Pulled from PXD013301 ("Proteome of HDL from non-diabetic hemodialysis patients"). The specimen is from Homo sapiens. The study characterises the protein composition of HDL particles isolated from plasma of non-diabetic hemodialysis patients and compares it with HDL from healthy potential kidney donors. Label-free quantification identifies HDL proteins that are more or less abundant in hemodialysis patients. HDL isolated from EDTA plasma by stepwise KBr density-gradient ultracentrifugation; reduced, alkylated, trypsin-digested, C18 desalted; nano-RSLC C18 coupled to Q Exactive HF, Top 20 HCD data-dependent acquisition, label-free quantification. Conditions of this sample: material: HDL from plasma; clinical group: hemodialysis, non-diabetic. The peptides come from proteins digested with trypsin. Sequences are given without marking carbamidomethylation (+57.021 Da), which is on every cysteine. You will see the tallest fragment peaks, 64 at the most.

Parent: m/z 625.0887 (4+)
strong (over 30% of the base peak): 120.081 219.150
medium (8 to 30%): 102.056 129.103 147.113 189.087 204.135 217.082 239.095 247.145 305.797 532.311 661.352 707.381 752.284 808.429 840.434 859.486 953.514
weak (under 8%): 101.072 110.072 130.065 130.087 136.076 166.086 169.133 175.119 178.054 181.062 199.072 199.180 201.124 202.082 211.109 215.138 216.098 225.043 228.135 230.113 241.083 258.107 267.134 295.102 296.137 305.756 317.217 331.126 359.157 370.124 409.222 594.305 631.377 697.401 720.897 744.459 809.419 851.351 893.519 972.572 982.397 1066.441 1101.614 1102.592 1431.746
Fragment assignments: {"Imm-Q": 101.072, "Imm-E": 102.056, "Imm-H": 110.072, "Imm-F": 120.081, "y1-H2O": 129.103, "y1-NH3": 130.087, "y1": 147.113, "int SE-CO": 189.087, "int SE-H2O": 199.072, "int NS": 202.082, "int SE": 217.082, "a2": 219.150, "int NI": 228.135, "b2": 247.145, "int ASH": 296.137, "int NSE": 331.126, "int ASHI": 409.222, "y5": 631.377, "y6": 744.459, "b8": 840.434, "y7": 859.486, "b9": 953.514, "y8": 972.572, "y9": 1101.614, "y12": 1431.746}
What it could be:
1. FVASHIANILNSEELDIQDLKK - 90%
Modifications: none; Molecular formula: C111H181N29O36; Intensity explained: 63%; Bond coverage: 10 of 21; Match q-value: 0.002; Protein match: Apolipoprotein B-100 (APOB, P04114); Residues: 592-613; Species: Homo sapiens; Order taken from the database: F1-V2, A3-N8, N11-E13, Q18-K21